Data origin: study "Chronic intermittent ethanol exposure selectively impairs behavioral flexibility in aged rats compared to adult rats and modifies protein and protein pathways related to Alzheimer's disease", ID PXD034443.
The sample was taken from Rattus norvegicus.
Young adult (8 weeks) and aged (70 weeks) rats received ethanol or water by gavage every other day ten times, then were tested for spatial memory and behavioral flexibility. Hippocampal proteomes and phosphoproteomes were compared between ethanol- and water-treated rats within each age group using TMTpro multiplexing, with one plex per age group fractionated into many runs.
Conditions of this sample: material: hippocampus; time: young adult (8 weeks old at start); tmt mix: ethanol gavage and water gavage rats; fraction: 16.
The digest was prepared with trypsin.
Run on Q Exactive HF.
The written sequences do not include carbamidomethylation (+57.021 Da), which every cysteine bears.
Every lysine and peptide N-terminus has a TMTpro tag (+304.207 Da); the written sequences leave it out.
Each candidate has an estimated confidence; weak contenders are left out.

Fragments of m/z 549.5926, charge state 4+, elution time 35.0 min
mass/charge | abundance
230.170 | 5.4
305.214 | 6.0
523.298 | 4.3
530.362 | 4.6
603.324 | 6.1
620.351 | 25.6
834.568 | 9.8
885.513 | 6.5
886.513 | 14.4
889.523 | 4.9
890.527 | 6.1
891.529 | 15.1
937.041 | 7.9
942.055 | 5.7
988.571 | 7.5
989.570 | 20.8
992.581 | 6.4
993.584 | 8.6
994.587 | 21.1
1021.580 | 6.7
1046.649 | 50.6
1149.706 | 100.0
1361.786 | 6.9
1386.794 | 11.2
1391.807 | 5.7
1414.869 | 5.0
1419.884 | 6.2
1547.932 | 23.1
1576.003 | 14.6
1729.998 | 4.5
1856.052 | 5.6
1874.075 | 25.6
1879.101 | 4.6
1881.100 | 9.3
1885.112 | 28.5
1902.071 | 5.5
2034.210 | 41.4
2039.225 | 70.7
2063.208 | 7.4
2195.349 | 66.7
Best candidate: PKPDPKPPGPPR, probable
Mods: only the fixed ones; Calculated monoisotopic mass: 2194.3408 Da; Mass error: +0.2 ppm; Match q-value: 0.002; Protein match: Cd99 protein (Cd99, B4F7A5); Location: 77-88; Protein's organism: Rattus norvegicus; Measured neutral mass: 2194.341 Da; Order not fixed by the main ion series: P1-K2, P3-D4, P5-K6, P8-R12
Ions assigned: [(305.21, "tag ion"), (523.30, "y5"), (603.32, "y6-NH3"), (620.35, "y6"), (834.57, "b2"), (1046.65, "b4"), (1149.71, "y8"), (1361.79, "y10"), (1576.00, "b6"), (2195.35, "parent")]